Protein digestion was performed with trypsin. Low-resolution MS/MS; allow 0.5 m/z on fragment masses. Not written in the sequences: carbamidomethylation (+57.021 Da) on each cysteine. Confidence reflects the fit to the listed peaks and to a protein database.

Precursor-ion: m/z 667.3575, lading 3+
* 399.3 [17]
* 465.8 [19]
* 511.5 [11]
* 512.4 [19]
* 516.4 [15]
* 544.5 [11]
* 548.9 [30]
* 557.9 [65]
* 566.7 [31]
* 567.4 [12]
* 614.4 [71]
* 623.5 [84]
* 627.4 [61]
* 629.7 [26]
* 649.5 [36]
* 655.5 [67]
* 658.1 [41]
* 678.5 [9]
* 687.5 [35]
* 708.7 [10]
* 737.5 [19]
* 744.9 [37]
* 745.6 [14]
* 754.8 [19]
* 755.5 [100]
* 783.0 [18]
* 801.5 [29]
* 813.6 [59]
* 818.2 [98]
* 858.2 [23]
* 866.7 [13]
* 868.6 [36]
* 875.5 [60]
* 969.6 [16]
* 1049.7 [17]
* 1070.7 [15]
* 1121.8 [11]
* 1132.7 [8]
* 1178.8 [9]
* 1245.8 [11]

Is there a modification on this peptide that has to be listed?
Yes, this peptide has a heavy SILAC label on R17.

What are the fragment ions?
399.3 [y3 +ITR(+10)], 512.4 [y4 +I], 627.4 [y5 +D], 755.5 [y6 +Q], 868.6 [y7 +L], 969.6 [y8 +T], 1070.7 [y9 +T], 875.5 [y15^2+], 465.8 [b8^2+], 516.4 [b9^2+ +T], 1132.7 [b10 +T], 566.7 [b10^2+], 1245.8 [b11 +L], 623.5 [b11^2+], 687.5 [b12^2+ +Q], 744.9 [b13^2+ +D], 801.5 [b14^2+ +I], 858.2 [b15^2+ +I], 737.5 [y6-H2O], 866.7 [y15-H2O^2+], 557.9 [b10-H2O^2+], 614.4 [b11-H2O^2+], 678.5 [b12-H2O^2+]

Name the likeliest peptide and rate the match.
1) LHLGHAWDTTLQDIITR(+10), 99%

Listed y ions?
y3, y4, y5, y6, y7, y8, y9 and y15.